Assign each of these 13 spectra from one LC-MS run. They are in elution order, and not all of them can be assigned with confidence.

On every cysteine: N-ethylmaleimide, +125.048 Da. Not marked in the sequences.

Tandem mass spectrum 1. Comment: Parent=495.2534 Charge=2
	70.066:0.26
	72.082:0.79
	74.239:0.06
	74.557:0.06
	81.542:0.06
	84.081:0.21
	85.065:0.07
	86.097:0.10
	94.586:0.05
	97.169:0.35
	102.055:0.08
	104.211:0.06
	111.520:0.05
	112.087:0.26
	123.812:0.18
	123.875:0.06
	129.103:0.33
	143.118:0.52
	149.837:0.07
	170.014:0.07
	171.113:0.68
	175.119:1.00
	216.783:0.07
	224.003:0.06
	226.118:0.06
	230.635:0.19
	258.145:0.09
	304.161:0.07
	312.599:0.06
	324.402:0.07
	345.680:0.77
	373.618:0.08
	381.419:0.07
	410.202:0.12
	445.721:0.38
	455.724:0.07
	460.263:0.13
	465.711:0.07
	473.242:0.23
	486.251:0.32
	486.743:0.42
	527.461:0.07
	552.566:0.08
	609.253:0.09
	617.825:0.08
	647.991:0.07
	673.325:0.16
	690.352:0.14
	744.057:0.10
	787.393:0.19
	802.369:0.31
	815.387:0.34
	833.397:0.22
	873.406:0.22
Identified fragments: 72.082: Imm-V, 102.055: Imm-E, 112.087: Imm-R-NH3, 143.118: a2, 171.113: b2, 175.119: y1, 304.161: y2, 345.680: y5 2+, 410.202: y6 2+, 445.721: y7 2+, 460.263: y3, 486.251: precursor-H2O 2+, 486.743: precursor-NH3 2+, 673.325: y5-NH3, 690.352: y5, 787.393: a7, 802.369: y6-NH3, 815.387: b7, 873.406: y7-NH3
Leading candidate: VAETERER
Estimated probability: 90%

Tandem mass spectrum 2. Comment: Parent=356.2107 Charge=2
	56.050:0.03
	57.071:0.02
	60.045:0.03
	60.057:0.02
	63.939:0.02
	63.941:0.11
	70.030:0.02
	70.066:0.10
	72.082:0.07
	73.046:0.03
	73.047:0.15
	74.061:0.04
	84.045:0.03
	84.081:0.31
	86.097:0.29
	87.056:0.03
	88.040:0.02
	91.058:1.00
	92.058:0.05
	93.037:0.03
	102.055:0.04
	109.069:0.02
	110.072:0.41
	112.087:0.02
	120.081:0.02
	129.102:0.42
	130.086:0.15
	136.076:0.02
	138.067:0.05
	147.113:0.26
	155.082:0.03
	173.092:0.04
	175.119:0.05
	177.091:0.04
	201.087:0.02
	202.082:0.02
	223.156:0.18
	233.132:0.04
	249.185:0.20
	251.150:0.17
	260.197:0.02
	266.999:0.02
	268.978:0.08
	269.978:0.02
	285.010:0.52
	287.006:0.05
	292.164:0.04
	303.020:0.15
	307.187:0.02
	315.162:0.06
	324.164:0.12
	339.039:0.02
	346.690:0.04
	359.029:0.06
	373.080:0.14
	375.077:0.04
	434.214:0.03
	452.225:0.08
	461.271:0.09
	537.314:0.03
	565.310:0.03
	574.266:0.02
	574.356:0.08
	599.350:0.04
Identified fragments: none
Leading candidate: unassigned

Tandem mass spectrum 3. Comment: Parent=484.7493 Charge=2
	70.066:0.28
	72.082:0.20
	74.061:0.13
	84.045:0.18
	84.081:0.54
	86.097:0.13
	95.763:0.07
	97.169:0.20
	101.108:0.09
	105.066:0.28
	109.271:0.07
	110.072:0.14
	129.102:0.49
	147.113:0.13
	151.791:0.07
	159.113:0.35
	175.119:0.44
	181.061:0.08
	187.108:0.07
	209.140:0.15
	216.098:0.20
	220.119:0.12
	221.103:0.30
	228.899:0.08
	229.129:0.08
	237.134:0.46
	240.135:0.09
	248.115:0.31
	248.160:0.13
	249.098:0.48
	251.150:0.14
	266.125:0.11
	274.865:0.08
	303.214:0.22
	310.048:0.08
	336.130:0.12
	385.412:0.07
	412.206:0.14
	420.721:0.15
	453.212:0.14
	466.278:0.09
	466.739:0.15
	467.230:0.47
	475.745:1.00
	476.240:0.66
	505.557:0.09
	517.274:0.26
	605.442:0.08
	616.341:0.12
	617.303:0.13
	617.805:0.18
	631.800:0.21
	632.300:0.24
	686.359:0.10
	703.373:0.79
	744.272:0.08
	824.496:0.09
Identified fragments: 72.082: Imm-V, 84.045: Imm-E-H2O, 110.072: Imm-H, 159.113: int SV-CO, 175.119: y1, 187.108: int SV, 248.115: b2-H2O, 249.098: b2-NH3, 266.125: b2, 336.130: b3-NH3, 412.206: y7-NH3 2+, 420.721: y7 2+, 475.745: precursor-H2O 2+, 476.240: precursor-NH3 2+, 517.274: y4, 616.341: y5, 703.373: y6
Leading candidate: QHSVNVER
Estimated probability: 90%

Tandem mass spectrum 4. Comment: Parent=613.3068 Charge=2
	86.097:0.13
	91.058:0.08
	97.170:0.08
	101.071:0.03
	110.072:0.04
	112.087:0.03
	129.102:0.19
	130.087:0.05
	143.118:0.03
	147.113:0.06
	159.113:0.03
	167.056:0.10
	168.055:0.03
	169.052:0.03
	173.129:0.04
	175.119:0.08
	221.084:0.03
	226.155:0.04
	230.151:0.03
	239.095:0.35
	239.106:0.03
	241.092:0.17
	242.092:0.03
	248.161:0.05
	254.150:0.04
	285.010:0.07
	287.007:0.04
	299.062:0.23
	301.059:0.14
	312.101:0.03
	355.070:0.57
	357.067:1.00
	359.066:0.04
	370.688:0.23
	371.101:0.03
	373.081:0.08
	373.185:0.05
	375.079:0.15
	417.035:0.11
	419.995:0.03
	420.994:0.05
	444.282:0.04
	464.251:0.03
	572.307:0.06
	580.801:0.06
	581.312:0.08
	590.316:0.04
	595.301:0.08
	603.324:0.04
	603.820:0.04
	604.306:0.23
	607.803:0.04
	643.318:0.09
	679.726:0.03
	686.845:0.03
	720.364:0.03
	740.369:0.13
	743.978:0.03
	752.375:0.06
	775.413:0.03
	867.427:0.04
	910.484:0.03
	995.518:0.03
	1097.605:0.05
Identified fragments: 129.102: y1-H2O, 130.087: y1-NH3, 147.113: y1, 230.151: y2-H2O, 248.161: y2, 444.282: y4, 581.312: precursor-CH4SO 2+, 604.306: precursor-H2O 2+, 720.364: y6, 867.427: y7, 995.518: y8
Leading candidate: ETKFEM(+15.99)PVTK
Estimated probability: 75%

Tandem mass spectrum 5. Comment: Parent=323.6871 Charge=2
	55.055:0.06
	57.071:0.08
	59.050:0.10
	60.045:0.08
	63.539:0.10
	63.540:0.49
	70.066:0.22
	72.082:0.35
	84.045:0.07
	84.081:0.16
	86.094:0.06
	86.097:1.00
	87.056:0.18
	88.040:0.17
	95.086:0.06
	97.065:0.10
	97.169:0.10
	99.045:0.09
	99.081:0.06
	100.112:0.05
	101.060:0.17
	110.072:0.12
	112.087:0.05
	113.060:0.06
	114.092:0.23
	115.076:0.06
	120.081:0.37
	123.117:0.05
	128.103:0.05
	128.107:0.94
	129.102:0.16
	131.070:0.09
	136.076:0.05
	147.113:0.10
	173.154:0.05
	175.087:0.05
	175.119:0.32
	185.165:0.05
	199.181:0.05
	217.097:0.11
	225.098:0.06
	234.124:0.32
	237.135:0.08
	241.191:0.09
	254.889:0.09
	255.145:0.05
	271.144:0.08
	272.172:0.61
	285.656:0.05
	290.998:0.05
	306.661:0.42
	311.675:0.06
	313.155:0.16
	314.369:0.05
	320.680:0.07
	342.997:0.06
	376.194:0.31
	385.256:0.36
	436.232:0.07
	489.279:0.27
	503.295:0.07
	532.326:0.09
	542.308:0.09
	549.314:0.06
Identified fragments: none
Leading candidate: not identified

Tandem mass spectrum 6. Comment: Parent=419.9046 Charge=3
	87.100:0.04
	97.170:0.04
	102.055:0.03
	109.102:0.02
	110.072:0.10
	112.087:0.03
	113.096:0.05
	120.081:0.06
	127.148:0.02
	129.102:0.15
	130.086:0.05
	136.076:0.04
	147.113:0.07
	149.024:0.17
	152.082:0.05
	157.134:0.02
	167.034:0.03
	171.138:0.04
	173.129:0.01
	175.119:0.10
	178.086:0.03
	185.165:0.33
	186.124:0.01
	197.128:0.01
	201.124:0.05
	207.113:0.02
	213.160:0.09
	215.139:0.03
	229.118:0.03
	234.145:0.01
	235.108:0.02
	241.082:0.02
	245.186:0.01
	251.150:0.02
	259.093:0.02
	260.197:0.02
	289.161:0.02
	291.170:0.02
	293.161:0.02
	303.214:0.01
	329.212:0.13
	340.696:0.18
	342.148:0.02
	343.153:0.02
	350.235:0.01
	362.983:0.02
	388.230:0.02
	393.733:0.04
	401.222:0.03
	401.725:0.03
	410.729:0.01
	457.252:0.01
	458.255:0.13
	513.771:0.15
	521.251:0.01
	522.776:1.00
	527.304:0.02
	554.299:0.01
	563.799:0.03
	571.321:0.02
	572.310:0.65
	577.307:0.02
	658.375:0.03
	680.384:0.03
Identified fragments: none
Leading candidate: unknown

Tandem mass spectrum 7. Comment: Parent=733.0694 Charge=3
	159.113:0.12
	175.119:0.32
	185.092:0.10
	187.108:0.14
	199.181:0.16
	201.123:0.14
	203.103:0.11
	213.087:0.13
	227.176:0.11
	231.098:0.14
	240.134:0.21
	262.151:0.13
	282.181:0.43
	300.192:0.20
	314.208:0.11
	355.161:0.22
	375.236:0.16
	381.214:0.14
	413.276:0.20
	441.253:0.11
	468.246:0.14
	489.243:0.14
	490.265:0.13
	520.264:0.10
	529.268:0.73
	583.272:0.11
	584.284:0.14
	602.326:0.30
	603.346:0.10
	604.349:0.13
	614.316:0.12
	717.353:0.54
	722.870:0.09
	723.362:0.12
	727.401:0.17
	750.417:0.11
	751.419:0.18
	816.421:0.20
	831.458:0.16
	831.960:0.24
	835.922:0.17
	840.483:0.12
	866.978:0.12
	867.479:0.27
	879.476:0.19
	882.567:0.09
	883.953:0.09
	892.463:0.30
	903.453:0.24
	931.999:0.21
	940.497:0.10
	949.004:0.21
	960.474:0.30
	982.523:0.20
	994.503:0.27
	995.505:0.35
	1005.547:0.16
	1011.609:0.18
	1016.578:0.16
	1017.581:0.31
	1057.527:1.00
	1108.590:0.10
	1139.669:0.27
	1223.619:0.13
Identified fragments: none
Leading candidate: no confident match

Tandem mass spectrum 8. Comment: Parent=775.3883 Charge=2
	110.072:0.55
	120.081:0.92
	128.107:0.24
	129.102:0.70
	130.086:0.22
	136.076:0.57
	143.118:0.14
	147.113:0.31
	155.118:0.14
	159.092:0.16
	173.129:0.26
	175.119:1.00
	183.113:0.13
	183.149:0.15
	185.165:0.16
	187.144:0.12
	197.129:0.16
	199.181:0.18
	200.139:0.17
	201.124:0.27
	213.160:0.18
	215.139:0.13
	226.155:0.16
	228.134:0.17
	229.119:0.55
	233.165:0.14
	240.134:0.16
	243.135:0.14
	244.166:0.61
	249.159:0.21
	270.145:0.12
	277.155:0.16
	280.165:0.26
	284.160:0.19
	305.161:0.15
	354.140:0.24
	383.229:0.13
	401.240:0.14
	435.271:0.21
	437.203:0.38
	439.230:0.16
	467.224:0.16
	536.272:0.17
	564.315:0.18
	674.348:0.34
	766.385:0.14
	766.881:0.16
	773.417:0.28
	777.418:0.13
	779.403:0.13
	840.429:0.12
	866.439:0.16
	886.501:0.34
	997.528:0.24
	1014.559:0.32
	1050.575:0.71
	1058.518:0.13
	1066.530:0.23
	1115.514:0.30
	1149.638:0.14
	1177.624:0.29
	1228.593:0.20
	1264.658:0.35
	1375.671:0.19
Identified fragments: 120.081: Imm-F, 175.119: y1, 305.161: y2-NH3, 354.140: b3, 435.271: y3, 439.230: a4, 467.224: b4, 564.315: y4, 766.385: precursor-H2O 2+, 766.881: precursor-NH3 2+, 840.429: y6, 1066.530: y8-NH3, 1115.514: b9, 1228.593: b10, 1375.671: b11
Leading candidate: (-17.03)-QQNISRFEEIFR
Estimated probability: 75%

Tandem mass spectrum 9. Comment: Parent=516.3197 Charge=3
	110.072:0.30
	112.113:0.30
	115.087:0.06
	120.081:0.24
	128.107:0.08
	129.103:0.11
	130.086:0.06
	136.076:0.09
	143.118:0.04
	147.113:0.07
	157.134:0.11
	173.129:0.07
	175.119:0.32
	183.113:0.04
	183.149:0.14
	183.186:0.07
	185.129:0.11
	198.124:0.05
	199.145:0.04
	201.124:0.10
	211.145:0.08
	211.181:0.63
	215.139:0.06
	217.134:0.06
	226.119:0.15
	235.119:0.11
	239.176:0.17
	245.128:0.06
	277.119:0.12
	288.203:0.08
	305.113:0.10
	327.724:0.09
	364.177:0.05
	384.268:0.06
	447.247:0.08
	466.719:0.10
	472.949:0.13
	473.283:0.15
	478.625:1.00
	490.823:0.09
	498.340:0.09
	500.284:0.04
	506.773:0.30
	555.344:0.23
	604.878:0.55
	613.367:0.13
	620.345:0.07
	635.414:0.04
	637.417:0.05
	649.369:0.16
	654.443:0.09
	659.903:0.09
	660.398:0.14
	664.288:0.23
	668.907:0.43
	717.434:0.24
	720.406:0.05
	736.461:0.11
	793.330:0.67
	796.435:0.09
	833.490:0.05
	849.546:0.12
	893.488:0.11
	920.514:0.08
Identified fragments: 175.119: y1, 183.149: a2, 211.145: b2, 327.724: y5 2+, 384.268: y6 2+, 478.625: y12 3+, 490.823: y8 2+, 555.344: y9 2+, 604.878: y10 2+, 637.417: y5-NH3, 654.443: y5, 659.903: y11-H2O 2+, 660.398: y11-NH3 2+, 668.907: y11 2+, 717.434: y12 2+
Leading candidate: LPQVENVLPLLRR
Estimated probability: 99%

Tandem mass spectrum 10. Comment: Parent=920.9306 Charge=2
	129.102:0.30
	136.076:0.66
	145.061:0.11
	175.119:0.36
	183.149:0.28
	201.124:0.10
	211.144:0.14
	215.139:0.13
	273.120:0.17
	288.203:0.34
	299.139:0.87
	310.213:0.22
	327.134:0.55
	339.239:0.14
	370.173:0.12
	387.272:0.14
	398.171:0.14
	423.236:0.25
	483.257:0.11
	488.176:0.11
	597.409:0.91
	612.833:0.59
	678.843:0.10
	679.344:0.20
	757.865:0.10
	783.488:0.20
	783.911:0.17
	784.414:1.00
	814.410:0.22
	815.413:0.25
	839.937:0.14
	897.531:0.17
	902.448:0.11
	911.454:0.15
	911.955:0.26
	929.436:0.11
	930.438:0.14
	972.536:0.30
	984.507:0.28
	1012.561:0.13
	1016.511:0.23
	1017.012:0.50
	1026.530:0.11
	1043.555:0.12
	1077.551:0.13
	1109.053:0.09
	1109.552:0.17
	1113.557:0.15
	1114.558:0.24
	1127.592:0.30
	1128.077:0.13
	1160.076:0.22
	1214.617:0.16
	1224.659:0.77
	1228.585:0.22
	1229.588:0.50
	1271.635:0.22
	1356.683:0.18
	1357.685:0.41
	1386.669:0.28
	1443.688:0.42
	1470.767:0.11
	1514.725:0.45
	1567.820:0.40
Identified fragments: none
Leading candidate: no peptide assigned
Part of the spectrum fits: SGQPIKDALDYIDFTR [z=2] - 145.061: b2, 175.119: y1, 273.120: b3, 370.173: b4, 423.236: y3, 483.257: b5, 814.410: y6, 929.436: y7, 1113.557: y9, 1228.585: y10, 1356.683: y11

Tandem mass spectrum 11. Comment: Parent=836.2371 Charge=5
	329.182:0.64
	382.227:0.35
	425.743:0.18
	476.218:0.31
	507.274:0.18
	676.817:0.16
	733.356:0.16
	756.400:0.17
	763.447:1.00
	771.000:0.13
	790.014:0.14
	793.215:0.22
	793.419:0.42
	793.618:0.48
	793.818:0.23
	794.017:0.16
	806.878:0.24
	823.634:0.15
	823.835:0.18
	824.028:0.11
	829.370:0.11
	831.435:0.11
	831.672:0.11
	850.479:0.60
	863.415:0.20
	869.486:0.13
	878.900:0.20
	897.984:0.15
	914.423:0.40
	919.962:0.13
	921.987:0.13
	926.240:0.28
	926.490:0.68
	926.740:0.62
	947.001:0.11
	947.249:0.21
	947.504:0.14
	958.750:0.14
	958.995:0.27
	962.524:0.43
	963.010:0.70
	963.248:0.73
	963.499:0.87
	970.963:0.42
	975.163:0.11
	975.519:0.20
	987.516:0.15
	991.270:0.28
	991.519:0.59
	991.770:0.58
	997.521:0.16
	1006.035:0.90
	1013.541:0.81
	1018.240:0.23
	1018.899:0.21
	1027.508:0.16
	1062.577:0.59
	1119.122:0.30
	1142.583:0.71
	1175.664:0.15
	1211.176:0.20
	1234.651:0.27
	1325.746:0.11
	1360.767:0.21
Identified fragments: none
Leading candidate: unassigned

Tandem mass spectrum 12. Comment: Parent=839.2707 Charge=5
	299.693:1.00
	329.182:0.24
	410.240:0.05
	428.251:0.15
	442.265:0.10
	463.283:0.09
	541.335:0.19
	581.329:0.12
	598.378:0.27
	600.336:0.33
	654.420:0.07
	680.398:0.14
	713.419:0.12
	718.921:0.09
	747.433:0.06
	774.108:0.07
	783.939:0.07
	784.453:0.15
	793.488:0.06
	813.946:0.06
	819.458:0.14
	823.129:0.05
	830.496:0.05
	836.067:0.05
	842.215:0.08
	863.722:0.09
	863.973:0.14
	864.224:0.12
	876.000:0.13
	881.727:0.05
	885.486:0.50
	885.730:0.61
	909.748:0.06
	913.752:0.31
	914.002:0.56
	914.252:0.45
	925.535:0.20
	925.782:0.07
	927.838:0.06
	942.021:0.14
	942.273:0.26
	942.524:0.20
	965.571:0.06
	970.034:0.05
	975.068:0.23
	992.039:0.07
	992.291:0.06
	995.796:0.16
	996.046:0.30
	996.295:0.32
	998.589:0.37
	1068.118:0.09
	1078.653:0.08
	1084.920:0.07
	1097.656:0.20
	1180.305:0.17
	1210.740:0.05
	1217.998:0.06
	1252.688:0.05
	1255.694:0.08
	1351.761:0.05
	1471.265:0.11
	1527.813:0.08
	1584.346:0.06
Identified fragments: 299.693: y5 2+, 329.182: int SQL, 410.240: b4-H2O, 428.251: b4, 442.265: int SQLI, 463.283: y8 2+, 541.335: b5, 598.378: y5, 654.420: b6, 774.108: y22 3+, 783.939: y14 2+, 819.458: y15 2+, 823.129: y23 3+, 876.000: y16 2+, 925.535: y17 2+, 927.838: y26 3+, 975.068: y18 2+, 1068.118: y20 2+, 1180.305: y33 3+, 1217.998: y34 3+, 1255.694: y35 3+
Leading candidate: IVSQLISSLDNLKANEFGQSVVVIAATTRPDVLDPGLRR
Estimated probability: 90%
Probable co-eluting peptide: ALGPELVLTAIPLADGK [z=2] - 581.329: b6, 600.336: y6, 680.398: b7, 713.419: y7, 784.453: y8, 793.488: b8, 965.571: b10, 998.589: y10, 1078.653: b11, 1097.656: y11, 1210.740: y12

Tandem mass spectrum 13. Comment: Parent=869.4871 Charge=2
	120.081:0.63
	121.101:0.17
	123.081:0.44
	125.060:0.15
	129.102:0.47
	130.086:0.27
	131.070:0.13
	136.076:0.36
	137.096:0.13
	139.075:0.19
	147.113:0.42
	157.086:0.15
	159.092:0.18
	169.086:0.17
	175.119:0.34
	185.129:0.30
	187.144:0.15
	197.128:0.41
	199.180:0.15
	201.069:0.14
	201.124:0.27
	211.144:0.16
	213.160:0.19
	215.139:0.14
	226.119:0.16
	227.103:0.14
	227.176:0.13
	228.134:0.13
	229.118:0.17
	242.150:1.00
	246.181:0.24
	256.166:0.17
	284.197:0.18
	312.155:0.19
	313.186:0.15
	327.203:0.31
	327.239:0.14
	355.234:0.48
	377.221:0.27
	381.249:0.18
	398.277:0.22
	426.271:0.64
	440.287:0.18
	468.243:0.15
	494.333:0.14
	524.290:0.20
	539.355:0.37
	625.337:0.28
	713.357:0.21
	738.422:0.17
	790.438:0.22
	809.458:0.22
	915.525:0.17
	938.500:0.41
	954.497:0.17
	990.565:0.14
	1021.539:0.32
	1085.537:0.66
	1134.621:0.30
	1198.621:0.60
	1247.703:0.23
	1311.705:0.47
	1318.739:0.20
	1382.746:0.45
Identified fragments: none
Leading candidate: no peptide assigned

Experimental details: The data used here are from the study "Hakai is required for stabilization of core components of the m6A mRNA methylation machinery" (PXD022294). Sampled organism(s): Drosophila melanogaster. The study asks how the E3 ubiquitin ligase Hakai contributes to the m6A mRNA methyltransferase complex in Drosophila S2R+ cells. Proteome analyses compared Hakai-depleted cells with lacZ dsRNA control cells using SILAC forward and reverse label swaps, and label-free proteomes were acquired for control knockdowns. The sample: strain: S2R+; material: cells; genotype: control knockdown (lacZ dsRNA). enzyme=trypsin. Instrument: Q Exactive Plus; fragmentation: HCD.